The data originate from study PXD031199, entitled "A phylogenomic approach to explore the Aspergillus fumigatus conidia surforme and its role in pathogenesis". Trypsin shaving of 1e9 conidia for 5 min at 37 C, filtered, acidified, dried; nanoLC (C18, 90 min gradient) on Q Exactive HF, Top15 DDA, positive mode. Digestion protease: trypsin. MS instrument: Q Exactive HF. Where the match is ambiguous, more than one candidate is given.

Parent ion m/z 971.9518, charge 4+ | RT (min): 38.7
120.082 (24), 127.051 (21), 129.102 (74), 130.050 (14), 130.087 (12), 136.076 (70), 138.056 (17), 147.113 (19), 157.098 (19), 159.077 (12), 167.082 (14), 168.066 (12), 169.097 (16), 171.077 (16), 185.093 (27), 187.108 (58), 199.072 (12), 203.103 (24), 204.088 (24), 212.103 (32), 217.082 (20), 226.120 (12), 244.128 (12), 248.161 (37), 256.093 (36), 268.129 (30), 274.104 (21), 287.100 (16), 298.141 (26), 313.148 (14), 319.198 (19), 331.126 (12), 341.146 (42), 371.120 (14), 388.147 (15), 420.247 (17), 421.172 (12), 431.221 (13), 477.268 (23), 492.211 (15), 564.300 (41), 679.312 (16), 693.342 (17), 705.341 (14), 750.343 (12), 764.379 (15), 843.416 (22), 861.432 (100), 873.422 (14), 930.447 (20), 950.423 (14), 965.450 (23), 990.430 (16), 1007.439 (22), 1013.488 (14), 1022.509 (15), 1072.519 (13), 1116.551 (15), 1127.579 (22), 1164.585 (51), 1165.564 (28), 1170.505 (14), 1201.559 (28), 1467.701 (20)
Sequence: GSEFAKDNTGYGNDTPSTLANGARASTPNEPAESGTATK
Certainty: 99%
Modified residues: none
Molecular formula: C160H250N48O65
Calculated mass: 3883.7733 Da
Matched intensity: 71%
Backbone bonds with an ion: 18 of 38
Observed mass: 3883.778 Da
Order taken from the database: G1-E3, K6-T9, G12-T15, P16-S17, T18-T27, P28-E30
Annotation: {"147.113": "y_1", "248.161": "y_2", "319.198": "y_3", "420.247": "y_4", "477.268": "y_5", "564.300": "y_6", "693.342": "y_7", "764.379": "y_8", "861.432": "y_9", "431.221": "y_9++", "1201.559": "y_12", "1072.519": "y_22++", "1164.585": "y_24++", "274.104": "b_3", "421.172": "b_4", "492.211": "b_5", "950.423": "b_9", "1007.439": "b_10", "1170.505": "b_11", "129.102": "y_1-H2O", "130.087": "y_1-NH3", "843.416": "y_9-H2O", "1013.488": "y_21-NH3++", "127.051": "b_2-H2O", "256.093": "b_3-H2O", "990.430": "b_10-NH3", "157.098": "internal-PS-CO", "159.077": "internal-TG", "167.082": "internal-PS-H2O", "169.097": "internal-PA", "185.093": "internal-PS", "199.072": "internal-SE-H2O", "212.103": "internal-PN", "217.082": "internal-SE", "244.128": "internal-KD", "287.100": "internal-GND", "298.141": "internal-EPA", "331.126": "internal-DNT", "341.146": "internal-PNE", "388.147": "internal-DNTG", "120.082": "F immonium", "136.076": "Y immonium"}